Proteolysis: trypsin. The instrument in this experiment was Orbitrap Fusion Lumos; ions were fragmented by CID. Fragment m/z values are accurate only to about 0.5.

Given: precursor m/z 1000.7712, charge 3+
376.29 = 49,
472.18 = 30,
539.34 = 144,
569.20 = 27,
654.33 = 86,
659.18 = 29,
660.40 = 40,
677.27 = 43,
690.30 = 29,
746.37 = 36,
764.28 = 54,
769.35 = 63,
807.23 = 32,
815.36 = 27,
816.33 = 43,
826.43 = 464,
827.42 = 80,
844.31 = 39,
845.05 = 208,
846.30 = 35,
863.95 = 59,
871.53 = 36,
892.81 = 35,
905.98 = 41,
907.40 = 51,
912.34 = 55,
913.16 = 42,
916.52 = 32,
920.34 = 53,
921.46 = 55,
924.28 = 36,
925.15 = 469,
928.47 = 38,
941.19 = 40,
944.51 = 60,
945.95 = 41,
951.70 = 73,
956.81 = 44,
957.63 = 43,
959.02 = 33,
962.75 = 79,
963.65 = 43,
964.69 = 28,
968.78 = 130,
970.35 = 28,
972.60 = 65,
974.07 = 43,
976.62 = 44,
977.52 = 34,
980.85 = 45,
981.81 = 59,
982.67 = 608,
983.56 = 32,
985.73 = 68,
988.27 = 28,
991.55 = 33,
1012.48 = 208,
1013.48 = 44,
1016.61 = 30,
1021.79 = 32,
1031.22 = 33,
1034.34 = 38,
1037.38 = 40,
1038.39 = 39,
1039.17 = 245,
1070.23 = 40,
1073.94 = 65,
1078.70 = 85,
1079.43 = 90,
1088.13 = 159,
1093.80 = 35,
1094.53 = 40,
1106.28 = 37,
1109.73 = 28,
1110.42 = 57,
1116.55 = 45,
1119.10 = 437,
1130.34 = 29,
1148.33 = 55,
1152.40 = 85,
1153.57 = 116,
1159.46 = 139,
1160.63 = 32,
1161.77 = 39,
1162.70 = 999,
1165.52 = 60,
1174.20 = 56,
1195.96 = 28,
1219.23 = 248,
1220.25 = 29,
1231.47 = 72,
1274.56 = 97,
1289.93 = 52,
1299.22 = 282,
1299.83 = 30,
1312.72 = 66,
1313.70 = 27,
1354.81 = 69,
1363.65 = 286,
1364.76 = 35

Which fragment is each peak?
376.29 (y1), 539.34 (y2), 654.33 (y3), 769.35 (y4), 826.43 (y5), 1012.48 (y6), 1159.46 (y7), 1274.56 (y8), 845.05 (y10++), 925.15 (y11++), 982.67 (y12++), 1039.17 (y13++), 1119.10 (y14++), 1162.70 (y15++), 1219.23 (y16++), 1299.22 (y17++), 1363.65 (y18++), 677.27 (b5), 764.28 (b6), 924.28 (b7), 1037.38 (b8), 1152.40 (b9), 1088.13 (b15++), 1231.47 (b18++), 1153.57 (y15-H2O++), 659.18 (b5-H2O), 1079.43 (b15-NH3++ or b15-H2O++), 827.42 (y5 isotope), 1013.48 (y6 isotope), 1160.63 (y7 isotope)

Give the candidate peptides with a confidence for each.
#1 NC[Carbamidomethyl]EC[Carbamidomethyl]LSC[Carbamidomethyl]IDC[Carbamidomethyl]GK[TMT6plex]DFWGDDYK[TMT6plex] (prob. 0.99)